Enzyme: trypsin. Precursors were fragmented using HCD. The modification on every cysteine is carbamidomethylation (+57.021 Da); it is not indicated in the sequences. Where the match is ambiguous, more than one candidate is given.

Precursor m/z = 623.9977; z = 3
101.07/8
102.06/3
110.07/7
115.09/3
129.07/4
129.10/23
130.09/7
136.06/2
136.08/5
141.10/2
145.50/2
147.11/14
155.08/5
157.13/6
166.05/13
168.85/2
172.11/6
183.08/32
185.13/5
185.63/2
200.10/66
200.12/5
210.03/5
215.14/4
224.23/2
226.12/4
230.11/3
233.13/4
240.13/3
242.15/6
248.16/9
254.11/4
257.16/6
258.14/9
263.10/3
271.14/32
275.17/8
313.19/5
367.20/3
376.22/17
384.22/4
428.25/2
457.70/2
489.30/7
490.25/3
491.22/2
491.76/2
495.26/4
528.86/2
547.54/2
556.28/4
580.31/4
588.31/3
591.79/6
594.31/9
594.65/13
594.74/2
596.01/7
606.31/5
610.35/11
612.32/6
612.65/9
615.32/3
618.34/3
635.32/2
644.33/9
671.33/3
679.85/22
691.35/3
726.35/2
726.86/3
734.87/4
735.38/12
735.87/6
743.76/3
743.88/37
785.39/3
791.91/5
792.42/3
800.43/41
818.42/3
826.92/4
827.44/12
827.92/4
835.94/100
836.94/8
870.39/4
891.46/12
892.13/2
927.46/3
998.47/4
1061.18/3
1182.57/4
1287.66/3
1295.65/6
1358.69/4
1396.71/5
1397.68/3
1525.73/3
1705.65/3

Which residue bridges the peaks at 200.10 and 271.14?
Gap: 71.04 | Match: alanine (A) | Residue mass: 71.04

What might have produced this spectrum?
AQALQAQQREQELTQK
Probability correct: 99%

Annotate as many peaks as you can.
147.11	y1
275.17	y2
376.22	y3
489.30	y4
618.34	y5
580.31	y9(2+)
1287.66	y10
644.33	y10(2+)
1358.69	y11
679.85	y11(2+)
743.88	y12(2+)
800.43	y13(2+)
835.94	y14(2+)
200.10	b2
271.14	b3
384.22	b4
129.10	y1-18
130.09	y1-17
257.16	y2-18
258.14	y2-17
635.32	y10-18(2+)
734.87	y12-18(2+)
735.38	y12-17(2+)
791.91	y13-17(2+)
827.44	y14-17(2+)
891.46	y15-17(2+)
183.08	b2-17
254.11	b3-17
367.20	b4-17
495.26	b5-17
172.11	a2
157.13	int AL-28
185.13	int AL
215.14	int LT
230.11	int TQ
242.15	int LQ
313.19	int QAL
101.07	Imm-Q
102.06	Imm-E